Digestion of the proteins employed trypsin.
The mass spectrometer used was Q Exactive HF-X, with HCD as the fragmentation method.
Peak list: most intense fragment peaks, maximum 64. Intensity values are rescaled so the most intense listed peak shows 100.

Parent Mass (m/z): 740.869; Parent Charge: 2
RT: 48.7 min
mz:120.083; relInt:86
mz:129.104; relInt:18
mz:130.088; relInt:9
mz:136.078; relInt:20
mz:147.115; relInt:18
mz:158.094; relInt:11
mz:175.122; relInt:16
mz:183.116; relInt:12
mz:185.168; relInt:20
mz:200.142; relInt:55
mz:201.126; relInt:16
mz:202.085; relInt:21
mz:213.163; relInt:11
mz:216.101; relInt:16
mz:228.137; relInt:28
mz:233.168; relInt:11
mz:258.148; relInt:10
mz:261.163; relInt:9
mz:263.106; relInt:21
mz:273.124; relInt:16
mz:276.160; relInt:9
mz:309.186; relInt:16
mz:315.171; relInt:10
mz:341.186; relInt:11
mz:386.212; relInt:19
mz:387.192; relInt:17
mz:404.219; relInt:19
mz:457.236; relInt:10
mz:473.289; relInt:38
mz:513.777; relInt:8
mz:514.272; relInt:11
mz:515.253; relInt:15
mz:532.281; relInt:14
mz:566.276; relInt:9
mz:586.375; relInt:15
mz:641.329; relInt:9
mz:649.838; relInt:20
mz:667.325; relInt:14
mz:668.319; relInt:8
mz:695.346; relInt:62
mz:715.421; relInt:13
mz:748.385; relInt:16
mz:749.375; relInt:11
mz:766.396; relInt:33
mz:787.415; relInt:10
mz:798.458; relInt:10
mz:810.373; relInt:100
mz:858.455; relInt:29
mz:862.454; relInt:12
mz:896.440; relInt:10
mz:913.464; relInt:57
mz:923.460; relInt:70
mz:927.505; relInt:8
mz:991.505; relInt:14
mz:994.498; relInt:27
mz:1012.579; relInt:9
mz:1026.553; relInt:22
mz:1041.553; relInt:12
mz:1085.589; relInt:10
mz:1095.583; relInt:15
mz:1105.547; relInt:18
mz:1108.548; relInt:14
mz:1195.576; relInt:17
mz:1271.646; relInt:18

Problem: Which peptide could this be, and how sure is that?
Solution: FDINEM[Oxidation]EIGLQR [99%]

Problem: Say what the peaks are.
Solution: 120.08 -> imm(F), 473.29 -> y4, 263.11 -> b2, 1105.55 -> y9, 175.12 -> y1, 586.38 -> y5, 667.33 -> y11^2, 991.51 -> y8, 715.42 -> y6, 862.45 -> y7, 1041.55 -> y9-CH4SO, 158.09 -> y1-NH3, 798.46 -> y7-CH4SO, 927.51 -> y8-CH4SO
Probable second peptide in the scan: NLSNHTVFLSNALDYQQEK, charge 3, m/z 741.04; its peaks: 147.12 -> y1, 228.14 -> b2, 276.16 -> y2, 315.17 -> b3, 404.22 -> y3, 532.28 -> y4, 566.28 -> b5, 695.35 -> y5, 766.40 -> b7, 810.37 -> y6, 913.46 -> b8, 923.46 -> y7, 994.50 -> y8, 1026.55 -> b9, 1108.55 -> y9, 1195.58 -> y10